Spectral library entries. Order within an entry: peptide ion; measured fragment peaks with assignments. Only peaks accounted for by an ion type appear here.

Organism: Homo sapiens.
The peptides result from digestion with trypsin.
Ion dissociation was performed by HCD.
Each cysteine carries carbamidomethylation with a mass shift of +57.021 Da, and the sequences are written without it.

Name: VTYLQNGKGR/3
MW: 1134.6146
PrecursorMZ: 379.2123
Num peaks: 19
136.076 87 imm(Y)
173.128 56 a2
175.120 6 y1
201.123 11 b2
232.138 10 y2
237.124 63 internal TY-CO
242.151 9 internal LQ
249.159 45 internal YL-CO
265.118 18 internal TY
277.153 11 internal YL
321.672 14 y6-NH3 2+
386.724 69 y7 2+
417.257 13 y4
468.256 85 y8 2+
518.779 47 y9 2+
531.300 65 y5
642.328 41 y6-NH3
659.356 100 y6
772.440 47 y7
Reliability: 99%